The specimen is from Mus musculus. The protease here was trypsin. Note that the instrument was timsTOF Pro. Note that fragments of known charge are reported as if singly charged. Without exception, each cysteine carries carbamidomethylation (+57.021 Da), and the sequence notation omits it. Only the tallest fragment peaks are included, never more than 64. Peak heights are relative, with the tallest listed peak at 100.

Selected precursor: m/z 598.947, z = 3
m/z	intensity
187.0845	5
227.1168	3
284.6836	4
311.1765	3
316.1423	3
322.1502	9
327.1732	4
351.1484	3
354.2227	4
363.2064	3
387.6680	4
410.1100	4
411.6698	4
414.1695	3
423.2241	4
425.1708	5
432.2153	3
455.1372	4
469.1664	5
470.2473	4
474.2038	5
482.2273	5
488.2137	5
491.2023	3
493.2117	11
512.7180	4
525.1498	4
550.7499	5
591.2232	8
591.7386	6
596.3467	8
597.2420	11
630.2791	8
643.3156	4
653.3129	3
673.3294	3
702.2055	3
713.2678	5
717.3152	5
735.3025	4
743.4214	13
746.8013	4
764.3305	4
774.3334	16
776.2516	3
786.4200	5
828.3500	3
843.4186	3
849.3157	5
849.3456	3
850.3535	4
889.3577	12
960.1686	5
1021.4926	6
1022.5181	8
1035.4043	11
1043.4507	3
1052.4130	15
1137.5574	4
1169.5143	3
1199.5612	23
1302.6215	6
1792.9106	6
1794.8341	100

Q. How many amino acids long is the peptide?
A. 15 residues.

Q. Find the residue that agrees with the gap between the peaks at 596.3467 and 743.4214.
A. Between the peaks lies a gap of 147.0747, matching phenylalanine (F), for which the residue mass is 147.0684.

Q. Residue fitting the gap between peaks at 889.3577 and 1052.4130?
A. Peak-to-peak difference 163.0553; matches tyrosine (Y), residue mass 163.0633.

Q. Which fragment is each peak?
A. 493.2117 is y4 | 630.2791 is y5 | 717.3152 is y6 | 774.3334 is y7 | 387.6680 is y7++ | 889.3577 is y8 | 1052.4130 is y9 | 596.3467 is b5 | 743.4214 is b6 | 1021.4926 is b8 | 1302.6215 is b11 | 1035.4043 is y9-NH3 | 591.7386 is y10-NH3++ | 363.2064 is b6-H2O++ | 1794.8341 is prec

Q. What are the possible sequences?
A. LRPQTFYDGSHCSAR, probability 0.99

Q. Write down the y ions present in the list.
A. y4, y5, y6, y7, y8 and y9.

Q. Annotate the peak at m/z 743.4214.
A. m/z: 743.4214 | Ion: b6 | Description: the first 6 residues (LRPQTF), charge 1+

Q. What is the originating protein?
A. S-methyl-5'-thioadenosine phosphorylase (Mtap, Q9CQ65), residues 119 to 133.

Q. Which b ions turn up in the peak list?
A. b5, b6, b8 and b11.